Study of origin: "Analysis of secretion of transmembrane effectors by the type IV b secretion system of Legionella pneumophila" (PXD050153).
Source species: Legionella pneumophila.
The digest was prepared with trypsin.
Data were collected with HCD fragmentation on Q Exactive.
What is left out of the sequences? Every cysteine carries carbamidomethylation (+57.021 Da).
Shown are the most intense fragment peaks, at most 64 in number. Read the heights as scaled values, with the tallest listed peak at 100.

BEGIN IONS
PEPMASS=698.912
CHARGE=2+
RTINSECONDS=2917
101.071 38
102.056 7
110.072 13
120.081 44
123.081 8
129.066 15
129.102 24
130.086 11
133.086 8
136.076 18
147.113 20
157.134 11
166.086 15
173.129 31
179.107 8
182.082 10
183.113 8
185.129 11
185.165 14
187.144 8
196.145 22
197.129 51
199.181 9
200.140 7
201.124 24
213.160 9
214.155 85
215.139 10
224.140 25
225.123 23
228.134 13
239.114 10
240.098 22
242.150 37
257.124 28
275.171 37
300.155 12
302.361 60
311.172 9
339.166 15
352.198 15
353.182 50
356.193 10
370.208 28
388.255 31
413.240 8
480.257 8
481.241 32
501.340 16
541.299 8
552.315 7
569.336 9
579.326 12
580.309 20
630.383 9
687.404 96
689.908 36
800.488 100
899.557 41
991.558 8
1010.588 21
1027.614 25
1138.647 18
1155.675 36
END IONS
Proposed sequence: QIQQVIGEILGAK
Certainty: 99%
Modified residues: none | Monoisotopic mass: 1395.8086 Da | Intensity explained: 72%
Annotated peaks:
147.113 y1
275.171 y3
388.255 y4
501.340 y5
630.383 y6
687.404 y7
800.488 y8
899.557 y9
1027.614 y10
1155.675 y11
242.150 b2
370.208 b3
129.102 y1-H2O
130.086 y1-NH3
200.140 y2-H2O
201.124 y2-NH3
1010.588 y10-NH3
1138.647 y11-NH3
569.336 y11-H2O++
224.140 b2-H2O
225.123 b2-NH3
352.198 b3-H2O
353.182 b3-NH3
480.257 b4-H2O
481.241 b4-NH3
579.326 b5-H2O
580.309 b5-NH3
991.558 b9-H2O
101.071 a1
214.155 a2
689.908 parent-H2O++
129.066 internal-GA
185.165 internal-VI-CO
213.160 internal-VI
228.134 internal-QV
257.124 internal-QQ
300.155 internal-IGE
356.193 internal-QQV
413.240 internal-IGEI
102.056 Imm-E